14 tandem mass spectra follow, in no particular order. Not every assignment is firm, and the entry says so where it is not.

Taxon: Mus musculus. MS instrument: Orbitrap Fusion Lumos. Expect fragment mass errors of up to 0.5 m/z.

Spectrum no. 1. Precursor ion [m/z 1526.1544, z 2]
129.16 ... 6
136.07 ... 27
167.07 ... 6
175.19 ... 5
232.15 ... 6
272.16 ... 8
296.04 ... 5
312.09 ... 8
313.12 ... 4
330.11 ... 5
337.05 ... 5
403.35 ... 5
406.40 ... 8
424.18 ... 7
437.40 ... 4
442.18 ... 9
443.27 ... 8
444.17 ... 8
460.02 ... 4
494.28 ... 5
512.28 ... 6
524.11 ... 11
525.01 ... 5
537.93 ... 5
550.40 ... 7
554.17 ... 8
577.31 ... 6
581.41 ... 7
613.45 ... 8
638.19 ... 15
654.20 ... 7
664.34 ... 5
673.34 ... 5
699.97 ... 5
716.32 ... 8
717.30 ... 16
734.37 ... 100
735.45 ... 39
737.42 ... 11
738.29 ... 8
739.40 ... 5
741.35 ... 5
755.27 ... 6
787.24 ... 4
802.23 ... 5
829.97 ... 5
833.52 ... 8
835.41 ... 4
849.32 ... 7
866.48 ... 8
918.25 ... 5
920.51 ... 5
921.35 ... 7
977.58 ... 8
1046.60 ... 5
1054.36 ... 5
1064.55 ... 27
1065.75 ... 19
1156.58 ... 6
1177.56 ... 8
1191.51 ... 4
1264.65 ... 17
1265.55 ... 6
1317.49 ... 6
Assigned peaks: no assignments
Assignment: unknown

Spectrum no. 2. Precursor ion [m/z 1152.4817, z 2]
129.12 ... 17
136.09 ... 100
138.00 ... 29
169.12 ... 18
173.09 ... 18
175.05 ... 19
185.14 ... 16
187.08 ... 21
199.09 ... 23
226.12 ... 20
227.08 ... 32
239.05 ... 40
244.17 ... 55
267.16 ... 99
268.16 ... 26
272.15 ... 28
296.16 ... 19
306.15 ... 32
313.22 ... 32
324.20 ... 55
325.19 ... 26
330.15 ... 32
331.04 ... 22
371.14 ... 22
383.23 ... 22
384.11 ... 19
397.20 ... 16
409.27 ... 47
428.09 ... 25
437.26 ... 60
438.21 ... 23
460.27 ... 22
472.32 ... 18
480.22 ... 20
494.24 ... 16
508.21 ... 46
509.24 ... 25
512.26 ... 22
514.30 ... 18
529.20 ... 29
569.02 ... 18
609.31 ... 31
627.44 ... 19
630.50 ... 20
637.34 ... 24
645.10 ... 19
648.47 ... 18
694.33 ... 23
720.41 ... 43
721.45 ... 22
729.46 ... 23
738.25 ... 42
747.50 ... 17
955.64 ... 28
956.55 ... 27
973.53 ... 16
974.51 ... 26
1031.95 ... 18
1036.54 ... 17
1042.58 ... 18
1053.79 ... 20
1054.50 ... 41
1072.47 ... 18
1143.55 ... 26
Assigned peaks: no assignments
Assignment: no confident match

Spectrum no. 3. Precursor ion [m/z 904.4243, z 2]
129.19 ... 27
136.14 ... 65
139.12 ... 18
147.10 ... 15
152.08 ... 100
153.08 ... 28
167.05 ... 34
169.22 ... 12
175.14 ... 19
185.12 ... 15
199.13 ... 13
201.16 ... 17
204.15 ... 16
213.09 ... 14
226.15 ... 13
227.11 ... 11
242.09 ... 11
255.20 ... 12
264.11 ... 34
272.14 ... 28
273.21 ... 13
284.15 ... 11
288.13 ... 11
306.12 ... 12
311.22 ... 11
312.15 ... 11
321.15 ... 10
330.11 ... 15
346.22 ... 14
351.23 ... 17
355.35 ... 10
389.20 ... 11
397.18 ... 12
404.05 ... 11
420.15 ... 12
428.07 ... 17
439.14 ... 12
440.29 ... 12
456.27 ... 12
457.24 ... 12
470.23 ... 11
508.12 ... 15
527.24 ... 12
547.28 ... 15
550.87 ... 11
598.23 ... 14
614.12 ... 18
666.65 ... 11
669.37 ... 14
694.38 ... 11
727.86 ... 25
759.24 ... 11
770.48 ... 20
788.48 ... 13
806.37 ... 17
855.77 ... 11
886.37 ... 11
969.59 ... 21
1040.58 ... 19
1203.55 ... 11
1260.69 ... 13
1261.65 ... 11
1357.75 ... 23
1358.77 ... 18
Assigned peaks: y_1 175.14 | y_2 272.14 | y_4 440.29 | y_5 527.24 | y_6 598.23 | y_7 669.37 | y_8 770.48 | y_10 969.59 | y_11 1040.58 | y_12 1203.55 | y_13 1260.69 | y_14 1357.75 | y_2-NH3 255.20 | b_2-H2O 169.22 | precursor-H3PO4^2 855.77 | imm(Y) 136.14 | y_13 13C 1261.65 | y_14 13C 1358.77
Assignment: SVS(ph)PPGYAAQTAASPAPR 0.55; S(ph)VSPPGYAAQTAASPAPR 0.45

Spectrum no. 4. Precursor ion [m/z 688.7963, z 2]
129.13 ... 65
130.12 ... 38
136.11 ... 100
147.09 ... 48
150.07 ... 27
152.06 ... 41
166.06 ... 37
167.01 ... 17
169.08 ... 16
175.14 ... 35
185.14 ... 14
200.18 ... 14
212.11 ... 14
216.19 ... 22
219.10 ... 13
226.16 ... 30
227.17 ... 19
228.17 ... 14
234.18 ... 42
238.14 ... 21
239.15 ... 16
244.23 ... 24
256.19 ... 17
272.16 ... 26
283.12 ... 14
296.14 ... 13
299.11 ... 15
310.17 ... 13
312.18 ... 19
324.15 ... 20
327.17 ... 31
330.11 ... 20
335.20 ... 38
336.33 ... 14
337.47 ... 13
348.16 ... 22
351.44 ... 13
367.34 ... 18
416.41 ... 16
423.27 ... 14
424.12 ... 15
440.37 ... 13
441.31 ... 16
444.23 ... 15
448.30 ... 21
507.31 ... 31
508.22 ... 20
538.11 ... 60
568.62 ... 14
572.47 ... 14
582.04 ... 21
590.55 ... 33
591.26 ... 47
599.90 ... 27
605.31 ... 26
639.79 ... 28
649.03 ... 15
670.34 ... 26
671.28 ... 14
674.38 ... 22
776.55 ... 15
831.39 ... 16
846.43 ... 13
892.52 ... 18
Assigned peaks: y_1 147.09 | y_2 234.18 | y_3 335.20 | y_4 448.30 | y_6 674.38 | b_2 244.23 | b_2-H2O 226.16 | b_3-H3PO4 327.17 | b_5-H3PO4 605.31 | b_7-H3PO4 831.39 | a_1 129.13 | a_2 216.19 | precursor-H3PO4^2 639.79
Assignment: RST(ph)PT(ph)PELTSK 0.70; RS(ph)TPT(ph)PELTSK 0.25

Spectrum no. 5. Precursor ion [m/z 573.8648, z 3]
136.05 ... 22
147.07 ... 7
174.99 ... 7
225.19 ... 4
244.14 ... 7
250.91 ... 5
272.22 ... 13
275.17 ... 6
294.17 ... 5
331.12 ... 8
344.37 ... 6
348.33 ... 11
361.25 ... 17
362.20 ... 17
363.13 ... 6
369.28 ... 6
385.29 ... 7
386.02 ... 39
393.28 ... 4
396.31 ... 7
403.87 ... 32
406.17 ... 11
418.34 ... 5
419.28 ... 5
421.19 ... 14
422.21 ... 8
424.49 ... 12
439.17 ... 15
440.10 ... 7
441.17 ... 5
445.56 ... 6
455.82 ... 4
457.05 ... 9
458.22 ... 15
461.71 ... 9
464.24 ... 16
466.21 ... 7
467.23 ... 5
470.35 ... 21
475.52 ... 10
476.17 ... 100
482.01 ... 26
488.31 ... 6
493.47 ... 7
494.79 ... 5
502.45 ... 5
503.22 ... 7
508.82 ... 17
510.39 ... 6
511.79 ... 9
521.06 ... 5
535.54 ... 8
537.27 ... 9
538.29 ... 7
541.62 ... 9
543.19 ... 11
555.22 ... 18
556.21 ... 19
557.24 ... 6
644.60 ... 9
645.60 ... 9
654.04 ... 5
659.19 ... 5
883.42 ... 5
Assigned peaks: no assignments
Assignment: unidentified

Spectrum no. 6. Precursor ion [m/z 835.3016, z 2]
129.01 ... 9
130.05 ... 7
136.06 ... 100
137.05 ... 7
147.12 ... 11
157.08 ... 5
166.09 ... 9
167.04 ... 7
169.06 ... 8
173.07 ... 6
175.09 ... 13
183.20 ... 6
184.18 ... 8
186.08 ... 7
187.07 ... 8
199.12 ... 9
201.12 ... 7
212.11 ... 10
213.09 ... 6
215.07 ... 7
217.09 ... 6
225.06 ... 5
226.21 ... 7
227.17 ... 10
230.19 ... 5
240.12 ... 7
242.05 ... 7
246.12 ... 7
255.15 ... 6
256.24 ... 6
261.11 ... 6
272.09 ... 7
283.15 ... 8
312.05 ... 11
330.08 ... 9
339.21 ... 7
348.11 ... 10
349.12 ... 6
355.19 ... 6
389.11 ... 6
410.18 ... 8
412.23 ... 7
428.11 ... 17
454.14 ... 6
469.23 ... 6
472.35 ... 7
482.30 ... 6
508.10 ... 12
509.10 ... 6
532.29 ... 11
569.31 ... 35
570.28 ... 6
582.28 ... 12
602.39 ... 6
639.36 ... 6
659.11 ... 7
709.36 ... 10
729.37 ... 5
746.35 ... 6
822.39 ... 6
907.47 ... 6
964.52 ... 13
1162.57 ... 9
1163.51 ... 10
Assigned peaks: no assignments
Assignment: no peptide assigned

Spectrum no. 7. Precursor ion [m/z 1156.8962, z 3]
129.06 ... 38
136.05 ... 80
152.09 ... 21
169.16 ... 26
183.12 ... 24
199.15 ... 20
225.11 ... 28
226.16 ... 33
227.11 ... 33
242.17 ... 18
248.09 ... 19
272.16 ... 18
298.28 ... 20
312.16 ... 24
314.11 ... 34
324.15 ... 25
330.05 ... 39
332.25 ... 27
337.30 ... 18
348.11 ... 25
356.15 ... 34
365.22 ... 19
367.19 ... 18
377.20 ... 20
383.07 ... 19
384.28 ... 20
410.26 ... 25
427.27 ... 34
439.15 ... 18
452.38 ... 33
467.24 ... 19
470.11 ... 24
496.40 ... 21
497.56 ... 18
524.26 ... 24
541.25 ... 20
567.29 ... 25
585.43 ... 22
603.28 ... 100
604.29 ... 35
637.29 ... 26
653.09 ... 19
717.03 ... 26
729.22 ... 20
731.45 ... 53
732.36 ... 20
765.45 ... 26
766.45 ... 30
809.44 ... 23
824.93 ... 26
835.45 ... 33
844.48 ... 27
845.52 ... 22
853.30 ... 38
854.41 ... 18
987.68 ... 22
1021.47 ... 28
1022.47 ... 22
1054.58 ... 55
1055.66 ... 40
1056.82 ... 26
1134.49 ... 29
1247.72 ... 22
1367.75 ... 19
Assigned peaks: no assignments
Assignment: unidentified

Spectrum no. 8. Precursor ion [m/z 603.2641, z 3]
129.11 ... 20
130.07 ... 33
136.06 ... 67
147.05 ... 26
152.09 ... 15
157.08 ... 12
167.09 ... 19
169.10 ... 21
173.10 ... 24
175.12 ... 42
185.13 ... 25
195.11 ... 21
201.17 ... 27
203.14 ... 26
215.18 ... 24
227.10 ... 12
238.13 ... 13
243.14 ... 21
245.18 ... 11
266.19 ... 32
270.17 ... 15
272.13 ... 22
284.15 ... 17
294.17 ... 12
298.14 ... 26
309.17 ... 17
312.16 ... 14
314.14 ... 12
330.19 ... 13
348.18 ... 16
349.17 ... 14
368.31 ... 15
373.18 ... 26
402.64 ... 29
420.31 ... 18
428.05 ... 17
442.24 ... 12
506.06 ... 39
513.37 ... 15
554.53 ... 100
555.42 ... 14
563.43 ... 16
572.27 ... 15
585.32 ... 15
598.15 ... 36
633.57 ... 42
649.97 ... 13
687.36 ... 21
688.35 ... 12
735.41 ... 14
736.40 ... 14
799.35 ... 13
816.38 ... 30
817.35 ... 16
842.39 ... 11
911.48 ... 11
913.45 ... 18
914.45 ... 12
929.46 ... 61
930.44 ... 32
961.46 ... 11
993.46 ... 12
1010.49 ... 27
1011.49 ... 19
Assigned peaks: no assignments
Assignment: no peptide assigned

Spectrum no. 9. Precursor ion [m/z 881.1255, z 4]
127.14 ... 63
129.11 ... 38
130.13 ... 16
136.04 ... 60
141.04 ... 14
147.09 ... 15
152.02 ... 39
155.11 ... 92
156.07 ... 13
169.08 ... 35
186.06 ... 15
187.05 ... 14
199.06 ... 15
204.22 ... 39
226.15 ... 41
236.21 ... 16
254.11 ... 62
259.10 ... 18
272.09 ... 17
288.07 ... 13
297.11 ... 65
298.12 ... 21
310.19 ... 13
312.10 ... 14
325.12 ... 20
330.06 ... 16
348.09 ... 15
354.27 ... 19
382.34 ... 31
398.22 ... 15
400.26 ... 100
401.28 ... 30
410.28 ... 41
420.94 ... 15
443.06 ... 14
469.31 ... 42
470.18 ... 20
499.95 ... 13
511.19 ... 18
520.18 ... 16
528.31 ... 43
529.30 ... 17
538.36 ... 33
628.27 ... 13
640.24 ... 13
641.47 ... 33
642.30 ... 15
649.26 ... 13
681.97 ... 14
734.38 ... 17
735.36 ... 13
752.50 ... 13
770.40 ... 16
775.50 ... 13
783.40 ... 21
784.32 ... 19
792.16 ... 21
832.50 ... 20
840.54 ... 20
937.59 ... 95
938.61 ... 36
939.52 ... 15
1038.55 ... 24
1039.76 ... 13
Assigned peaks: y_1 147.09 | y_2 204.22 | y_4 400.26 | y_5 528.31 | y_6 641.47 | y_8 840.54 | y_8^2 420.94 | y_9 937.59 | y_9^2 469.31 | y_10 1038.55 | b_2 155.11 | b_3 254.11 | b_4 325.12 | y_1-H2O 129.11 | y_7-NH3 752.50 | b_3-H2O 236.21 | a_2 127.14 | a_3 226.15 | a_5 354.27 | b_5 or y_4-H2O 382.34 | y_4 13C 401.28 | y_5 13C 529.30 | y_6 13C 642.30 | y_9 13C 938.61
Assignment: GPVAGTGEDSES(ph)SSKEES(ph)DSEEETPAQIKPVGK 0.10; GPVAGTGEDSESSS(ph)KEES(ph)DSEEETPAQIKPVGK 0.10; GPVAGTGEDSESS(ph)SKEES(ph)DSEEETPAQIKPVGK 0.10; GPVAGTGEDSESSSKEES(ph)DS(ph)EEETPAQIKPVGK 0.05; other 0.65

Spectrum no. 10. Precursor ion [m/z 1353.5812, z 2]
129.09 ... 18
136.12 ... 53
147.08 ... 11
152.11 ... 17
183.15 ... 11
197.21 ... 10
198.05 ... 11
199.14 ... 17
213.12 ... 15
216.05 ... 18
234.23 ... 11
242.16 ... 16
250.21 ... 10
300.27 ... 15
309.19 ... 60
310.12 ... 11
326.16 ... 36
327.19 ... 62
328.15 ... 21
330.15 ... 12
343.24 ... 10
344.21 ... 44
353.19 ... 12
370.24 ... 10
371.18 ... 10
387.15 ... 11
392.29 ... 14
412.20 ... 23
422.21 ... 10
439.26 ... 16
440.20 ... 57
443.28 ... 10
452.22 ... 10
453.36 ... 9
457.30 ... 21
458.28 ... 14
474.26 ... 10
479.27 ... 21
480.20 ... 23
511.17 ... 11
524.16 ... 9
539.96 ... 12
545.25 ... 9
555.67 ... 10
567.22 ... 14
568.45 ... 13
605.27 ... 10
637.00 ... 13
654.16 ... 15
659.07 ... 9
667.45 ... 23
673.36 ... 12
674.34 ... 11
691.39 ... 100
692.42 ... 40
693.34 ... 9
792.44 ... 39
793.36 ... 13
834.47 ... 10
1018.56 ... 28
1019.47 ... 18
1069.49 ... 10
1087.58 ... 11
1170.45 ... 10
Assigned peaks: no assignments
Assignment: no confident match

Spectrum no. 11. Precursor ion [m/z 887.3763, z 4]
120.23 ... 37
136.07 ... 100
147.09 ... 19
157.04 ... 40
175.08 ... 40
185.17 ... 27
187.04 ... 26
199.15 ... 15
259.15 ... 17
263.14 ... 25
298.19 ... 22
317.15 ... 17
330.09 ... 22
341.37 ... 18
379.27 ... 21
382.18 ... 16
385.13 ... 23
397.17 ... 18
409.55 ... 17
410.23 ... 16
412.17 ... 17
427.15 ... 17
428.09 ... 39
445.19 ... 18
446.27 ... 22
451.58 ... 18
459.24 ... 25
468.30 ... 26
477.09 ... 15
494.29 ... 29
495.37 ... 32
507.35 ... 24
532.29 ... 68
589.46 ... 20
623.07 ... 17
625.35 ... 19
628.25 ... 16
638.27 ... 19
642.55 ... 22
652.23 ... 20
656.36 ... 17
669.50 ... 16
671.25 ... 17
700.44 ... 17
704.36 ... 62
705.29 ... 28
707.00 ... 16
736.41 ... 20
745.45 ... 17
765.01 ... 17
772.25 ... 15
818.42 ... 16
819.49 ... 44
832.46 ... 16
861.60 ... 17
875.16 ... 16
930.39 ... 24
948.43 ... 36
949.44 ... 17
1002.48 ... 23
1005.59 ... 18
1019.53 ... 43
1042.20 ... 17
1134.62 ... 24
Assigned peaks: no assignments
Assignment: no confident match

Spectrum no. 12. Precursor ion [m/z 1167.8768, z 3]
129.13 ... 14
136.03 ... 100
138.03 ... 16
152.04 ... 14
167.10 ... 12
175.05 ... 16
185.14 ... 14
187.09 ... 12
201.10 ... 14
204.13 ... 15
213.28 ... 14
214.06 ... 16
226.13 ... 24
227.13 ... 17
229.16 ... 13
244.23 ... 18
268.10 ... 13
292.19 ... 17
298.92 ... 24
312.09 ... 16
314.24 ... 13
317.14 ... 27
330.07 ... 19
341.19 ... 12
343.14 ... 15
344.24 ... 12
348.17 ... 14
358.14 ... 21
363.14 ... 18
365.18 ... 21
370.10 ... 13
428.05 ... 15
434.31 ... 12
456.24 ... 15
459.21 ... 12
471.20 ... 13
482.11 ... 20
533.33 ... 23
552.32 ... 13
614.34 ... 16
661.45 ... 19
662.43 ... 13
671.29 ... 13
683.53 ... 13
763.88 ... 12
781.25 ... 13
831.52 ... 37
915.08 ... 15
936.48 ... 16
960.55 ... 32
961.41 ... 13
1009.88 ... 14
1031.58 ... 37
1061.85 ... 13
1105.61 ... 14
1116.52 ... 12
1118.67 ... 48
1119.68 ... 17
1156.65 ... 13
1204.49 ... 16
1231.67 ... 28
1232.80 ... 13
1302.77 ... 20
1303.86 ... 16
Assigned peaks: no assignments
Assignment: not identified

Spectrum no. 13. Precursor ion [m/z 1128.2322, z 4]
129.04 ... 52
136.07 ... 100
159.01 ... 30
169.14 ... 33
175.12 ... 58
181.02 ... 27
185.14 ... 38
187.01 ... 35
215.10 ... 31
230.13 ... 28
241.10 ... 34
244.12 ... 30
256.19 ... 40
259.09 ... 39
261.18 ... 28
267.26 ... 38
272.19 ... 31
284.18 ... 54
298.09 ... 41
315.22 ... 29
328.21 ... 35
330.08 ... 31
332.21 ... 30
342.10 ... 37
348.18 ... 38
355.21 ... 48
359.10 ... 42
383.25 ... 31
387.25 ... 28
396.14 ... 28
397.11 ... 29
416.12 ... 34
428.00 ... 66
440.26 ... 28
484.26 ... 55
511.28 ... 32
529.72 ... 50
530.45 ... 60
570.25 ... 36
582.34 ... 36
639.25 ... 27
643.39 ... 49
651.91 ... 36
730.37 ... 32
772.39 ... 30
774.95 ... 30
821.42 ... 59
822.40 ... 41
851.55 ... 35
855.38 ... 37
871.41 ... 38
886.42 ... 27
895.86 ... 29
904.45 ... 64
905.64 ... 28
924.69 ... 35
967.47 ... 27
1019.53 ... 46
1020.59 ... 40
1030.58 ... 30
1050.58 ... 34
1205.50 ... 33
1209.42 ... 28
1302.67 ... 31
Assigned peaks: no assignments
Assignment: no reliable match

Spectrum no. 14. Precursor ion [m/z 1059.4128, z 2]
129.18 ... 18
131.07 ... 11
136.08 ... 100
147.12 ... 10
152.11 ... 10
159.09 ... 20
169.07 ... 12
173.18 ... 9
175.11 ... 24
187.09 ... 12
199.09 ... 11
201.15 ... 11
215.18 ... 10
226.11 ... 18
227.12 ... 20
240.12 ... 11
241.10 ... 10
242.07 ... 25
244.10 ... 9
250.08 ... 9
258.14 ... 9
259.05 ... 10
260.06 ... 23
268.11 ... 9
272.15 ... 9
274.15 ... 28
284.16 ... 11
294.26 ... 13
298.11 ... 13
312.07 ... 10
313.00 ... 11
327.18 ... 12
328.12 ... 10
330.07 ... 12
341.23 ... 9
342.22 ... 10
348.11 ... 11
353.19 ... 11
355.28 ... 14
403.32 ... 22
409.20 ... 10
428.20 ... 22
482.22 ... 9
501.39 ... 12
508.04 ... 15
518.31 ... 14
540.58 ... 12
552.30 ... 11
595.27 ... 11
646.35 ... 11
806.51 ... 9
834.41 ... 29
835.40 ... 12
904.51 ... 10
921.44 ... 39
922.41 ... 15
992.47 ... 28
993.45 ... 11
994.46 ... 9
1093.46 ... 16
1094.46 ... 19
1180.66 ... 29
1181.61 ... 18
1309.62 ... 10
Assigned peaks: no assignments
Assignment: not identified